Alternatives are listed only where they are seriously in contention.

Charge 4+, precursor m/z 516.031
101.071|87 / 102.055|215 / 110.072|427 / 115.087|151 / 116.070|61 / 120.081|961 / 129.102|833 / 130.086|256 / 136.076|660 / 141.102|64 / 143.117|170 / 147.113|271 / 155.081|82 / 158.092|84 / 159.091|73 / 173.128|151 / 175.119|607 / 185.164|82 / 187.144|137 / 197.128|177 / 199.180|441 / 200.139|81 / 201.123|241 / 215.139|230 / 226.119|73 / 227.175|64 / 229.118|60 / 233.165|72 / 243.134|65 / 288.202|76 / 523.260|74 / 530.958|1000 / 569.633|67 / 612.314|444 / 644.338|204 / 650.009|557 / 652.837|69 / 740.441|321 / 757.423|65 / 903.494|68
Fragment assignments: 175.119 [y1] | 288.202 [y2] | 740.441 [y6] | 903.494 [y7] | 530.958 [y12³⁺] | 612.314 [y14³⁺] | 650.009 [y15³⁺] | 227.175 [b2] | 158.092 [y1-NH3] | 199.180 [a2] | 215.139 [int LE-CO] | 243.134 [int LE] | 101.071 [immonium Q] | 102.055 [immonium E] | 120.081 [immonium F] | 136.076 [immonium Y]
Rank 1: LLEDFRNNRYPNLQLR (99%)
Molecular formula: C91H145N29O26
Matched intensity: 60%
Bond coverage: 7 of 15
Taxon: Homo sapiens
Observed mass: 2060.095 Da
Order taken from the database: E3-D4, F5-R9, P11-Q14

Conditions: Sample from Homo sapiens. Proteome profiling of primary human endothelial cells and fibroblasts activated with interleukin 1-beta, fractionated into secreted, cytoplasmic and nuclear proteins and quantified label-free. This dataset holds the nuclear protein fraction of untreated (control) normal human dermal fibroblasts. Recorded for this sample: material: primary fibroblasts; treatment: untreated control; extract: nuclear protein fraction; method: LC-MS/MS Q Exactive, data-dependent, label-free. Protease: trypsin. Ions fragmented via HCD.